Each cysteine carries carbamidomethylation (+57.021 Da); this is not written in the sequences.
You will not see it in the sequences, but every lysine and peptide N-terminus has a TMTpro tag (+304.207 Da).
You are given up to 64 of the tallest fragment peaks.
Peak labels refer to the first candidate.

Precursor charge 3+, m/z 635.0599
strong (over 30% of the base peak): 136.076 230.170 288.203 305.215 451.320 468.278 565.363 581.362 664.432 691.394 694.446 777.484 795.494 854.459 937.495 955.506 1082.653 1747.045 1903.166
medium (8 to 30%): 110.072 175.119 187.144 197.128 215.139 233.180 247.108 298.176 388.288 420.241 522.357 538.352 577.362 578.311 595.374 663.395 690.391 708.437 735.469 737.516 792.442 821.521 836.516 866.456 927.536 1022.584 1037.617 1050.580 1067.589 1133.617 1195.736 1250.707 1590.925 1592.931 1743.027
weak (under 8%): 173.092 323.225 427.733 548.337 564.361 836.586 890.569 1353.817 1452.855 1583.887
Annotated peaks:
tag ion 305.215
y1 451.320
y2 522.357
y3 708.437
b1 737.516
y4 821.521
b2 836.586
y6 1067.589
b4 1082.653
b5 1195.736
b7 1452.855
p 1903.166
Interpretation: KVMDIWAK (confident)
PTMs: only the fixed ones
Monoisotopic mass: 1902.1583 Da
Error: -0.2 ppm
Share of listed intensity explained: 21%
Source protein: Myoglobin (MB, A0A9F2N9H4)
Neutral mass: 1902.158 Da
Cleavage: one end was not made by the enzyme

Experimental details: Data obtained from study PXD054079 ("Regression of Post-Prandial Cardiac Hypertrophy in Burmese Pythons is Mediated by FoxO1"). organism=Python bivittatus. Recorded for this sample: material: heart ventricle tissue; mixed: pooled feeding timepoints (TMT multiplex). Proteins were subjected to digestion with trypsin. For these measurements the instrument was Q Exactive HF-X. Multiply charged fragments may be listed at their singly charged m/z, since the data were charge-deconvoluted.